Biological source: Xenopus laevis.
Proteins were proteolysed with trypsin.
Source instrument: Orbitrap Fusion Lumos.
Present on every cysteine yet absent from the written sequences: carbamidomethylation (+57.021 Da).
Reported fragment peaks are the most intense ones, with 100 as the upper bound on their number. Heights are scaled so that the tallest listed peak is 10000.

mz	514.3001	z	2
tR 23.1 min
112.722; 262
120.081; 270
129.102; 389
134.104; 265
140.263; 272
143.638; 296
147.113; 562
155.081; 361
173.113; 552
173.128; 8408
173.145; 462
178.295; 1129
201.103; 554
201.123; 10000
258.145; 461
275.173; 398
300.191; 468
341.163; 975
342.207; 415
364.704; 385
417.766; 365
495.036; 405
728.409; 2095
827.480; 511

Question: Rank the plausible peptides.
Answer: SIVPGWLQK (prob. 0.95)

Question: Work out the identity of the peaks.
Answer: 201.12 is b2; 173.13 is a2; 728.41 is y6; 341.16 is int(PGW); 147.11 is y1; 827.48 is y7; 300.19 is b3; 258.15 is y2-NH3; 275.17 is y2; 129.10 is y1-H2O; 364.70 is y6 2+; 155.08 is int(PG)

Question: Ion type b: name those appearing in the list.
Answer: b2 and b3.

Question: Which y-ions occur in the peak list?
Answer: y1, y2, y6 and y7.

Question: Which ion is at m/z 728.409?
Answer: At m/z 728.409 the ion is y6, which denotes the last 6 residues (PGWLQK), charge 1+.

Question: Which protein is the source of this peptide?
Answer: Nuclear pore complex protein Nup153 (nup153, Q640Z6), residues 52 to 60; the same sequence is also encoded elsewhere (other genes: 3).